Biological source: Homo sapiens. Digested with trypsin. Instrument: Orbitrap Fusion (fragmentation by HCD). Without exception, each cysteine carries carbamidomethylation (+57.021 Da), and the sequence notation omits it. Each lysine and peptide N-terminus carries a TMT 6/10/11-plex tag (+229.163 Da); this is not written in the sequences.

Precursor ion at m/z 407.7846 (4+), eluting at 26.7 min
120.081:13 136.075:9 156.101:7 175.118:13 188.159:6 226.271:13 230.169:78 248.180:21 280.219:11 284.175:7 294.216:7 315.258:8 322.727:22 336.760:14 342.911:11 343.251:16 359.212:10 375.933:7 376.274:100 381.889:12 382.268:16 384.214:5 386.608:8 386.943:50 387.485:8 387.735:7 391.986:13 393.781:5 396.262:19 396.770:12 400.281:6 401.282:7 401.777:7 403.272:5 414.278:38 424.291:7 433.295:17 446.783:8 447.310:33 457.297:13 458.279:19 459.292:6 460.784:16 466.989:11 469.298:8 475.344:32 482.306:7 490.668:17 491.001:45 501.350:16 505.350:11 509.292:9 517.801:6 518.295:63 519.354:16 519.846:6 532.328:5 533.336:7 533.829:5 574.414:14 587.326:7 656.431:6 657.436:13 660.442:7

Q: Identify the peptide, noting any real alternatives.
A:
- KTRPLVVK (almost certain)

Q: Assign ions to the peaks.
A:
- 230.169: intact tag
- 294.216: b1++
- 376.274: y1
- 414.278: b3-NH3++
- 475.344: y2
- 519.354: b5-NH3++
- 574.414: y3

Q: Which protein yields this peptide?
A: Ribonuclease P protein subunit p38 (RPP38, P78345), residues 15 to 22.

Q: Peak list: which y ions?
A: y1, y2 and y3.

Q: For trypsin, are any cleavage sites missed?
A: Yes, 1: after K1.